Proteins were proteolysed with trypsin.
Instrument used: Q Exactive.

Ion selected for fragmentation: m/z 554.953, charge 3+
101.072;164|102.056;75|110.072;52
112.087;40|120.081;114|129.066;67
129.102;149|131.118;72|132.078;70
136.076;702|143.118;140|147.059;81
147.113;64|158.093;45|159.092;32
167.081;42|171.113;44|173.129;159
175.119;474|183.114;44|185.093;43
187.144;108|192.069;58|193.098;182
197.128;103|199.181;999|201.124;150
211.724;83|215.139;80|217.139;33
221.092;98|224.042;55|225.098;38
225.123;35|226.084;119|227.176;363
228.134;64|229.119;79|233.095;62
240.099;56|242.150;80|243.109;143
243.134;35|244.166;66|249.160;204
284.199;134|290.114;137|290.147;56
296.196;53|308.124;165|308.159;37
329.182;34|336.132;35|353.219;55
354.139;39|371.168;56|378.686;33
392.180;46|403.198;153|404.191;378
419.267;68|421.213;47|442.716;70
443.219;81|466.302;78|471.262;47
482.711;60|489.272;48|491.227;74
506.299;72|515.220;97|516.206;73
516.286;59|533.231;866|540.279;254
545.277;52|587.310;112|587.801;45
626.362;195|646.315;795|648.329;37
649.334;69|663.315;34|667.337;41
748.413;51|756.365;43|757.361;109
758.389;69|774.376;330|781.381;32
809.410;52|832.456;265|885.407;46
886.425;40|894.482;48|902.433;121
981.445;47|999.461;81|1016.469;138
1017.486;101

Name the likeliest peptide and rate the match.
LLGYSINQQIENDR
Chance of being right: 0.99

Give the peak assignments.
101.072 (immonium Q); 102.056 (immonium E); 112.087 (immonium R-NH3); 136.076 (immonium Y); 143.118 (int(LG-CO)); 158.093 (y_1-NH3+); 171.113 (int(LG)); 173.129 (int(SI-CO)); 175.119 (y_1+); 183.114 (int(SI-H2O)); 193.098 (int(GY-CO)); 199.181 (a_2+); 201.124 (int(SI)); 215.139 (int(IE-CO)); 221.092 (int(GY)); 225.123 (int(IE-H2O)); 227.176 (b_2+); 228.134 (int(IN)); 242.150 (int(QI)); 243.109 (int(NQ)); 243.134 (int(IE)); 284.199 (b_3+); 290.114 (int(GYS-H2O)); 290.147 (y_2+); 308.124 (int(GYS)); 371.168 (int(NQQ)); 378.686 (y_6-H2O++); 404.191 (y_3+); 442.716 (y_7-H2O++); 515.220 (y_4-H2O+); 516.206 (y_4-NH3+); 516.286 (b_5-H2O+); 533.231 (y_4+); 646.315 (y_5+); 756.365 (y_6-H2O+); 774.376 (y_6+); 885.407 (y_7-NH3+); 902.433 (y_7+); 999.461 (y_8-NH3+); 1016.469 (y_8+)

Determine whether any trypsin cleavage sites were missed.
There are none.

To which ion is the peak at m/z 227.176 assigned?
m/z 227.176 represents b_2+, namely the first 2 residues (LL), charge 1+.